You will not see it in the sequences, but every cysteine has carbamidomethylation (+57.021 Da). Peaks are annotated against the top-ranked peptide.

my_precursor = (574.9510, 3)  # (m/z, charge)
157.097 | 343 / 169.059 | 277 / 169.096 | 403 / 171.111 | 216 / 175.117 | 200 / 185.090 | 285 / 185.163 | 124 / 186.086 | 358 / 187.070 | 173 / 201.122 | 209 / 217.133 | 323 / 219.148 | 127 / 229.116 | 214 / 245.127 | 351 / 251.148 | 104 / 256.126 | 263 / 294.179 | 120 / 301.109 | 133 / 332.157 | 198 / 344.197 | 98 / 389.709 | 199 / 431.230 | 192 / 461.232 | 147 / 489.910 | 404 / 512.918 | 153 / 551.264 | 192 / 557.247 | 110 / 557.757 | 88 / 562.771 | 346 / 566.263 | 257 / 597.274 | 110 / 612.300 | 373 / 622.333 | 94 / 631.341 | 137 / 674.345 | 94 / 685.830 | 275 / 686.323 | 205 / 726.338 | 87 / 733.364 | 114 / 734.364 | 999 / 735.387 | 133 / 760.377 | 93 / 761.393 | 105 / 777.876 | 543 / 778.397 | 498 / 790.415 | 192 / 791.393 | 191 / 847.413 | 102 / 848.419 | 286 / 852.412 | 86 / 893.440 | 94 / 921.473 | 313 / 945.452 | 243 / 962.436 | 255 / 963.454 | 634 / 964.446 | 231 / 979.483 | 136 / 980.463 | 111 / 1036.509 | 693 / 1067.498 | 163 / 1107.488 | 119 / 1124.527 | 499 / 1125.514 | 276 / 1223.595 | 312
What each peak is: {"631.34": "y5", "389.71": "y6^2+ +F", "893.44": "y7 +D", "980.46": "y8 +S", "1067.50": "y9 +S", "1124.53": "y10 +G", "562.77": "y10^2+", "1223.60": "y11 +V", "612.30": "y11^2+", "685.83": "y12^2+ +F", "734.36": "y13^2+ +P", "489.91": "y13^3+", "777.88": "y14^2+ +S", "169.10": "b2 +AP", "256.13": "b3 +S", "761.39": "y6-NH3", "963.45": "y8-NH3", "1107.49": "y10-NH3", "332.16": "int. SPF", "344.20": "int. PFV"}
Suggested sequence: APSPFVGSSDFNNQKK
Confidence: 99%
Close rivals: none close
Modifications: none
Elemental formula: C76H115N21O25
Calculated mass: 1721.8373 Da
Explained intensity: 41%
Bond coverage: 10 of 15
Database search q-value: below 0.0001
Precursor neutral mass: 1721.831 Da

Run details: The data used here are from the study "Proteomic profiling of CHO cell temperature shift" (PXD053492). This sample is of Cricetulus griseus origin. Conditions of this sample: strain: CHO-K1 (monoclonal antibody producing); material: cells; medium: SFM-II; treatment: temperature shift to 31 °C. Digestion protease: trypsin. Run on Orbitrap Eclipse, fragmented with HCD.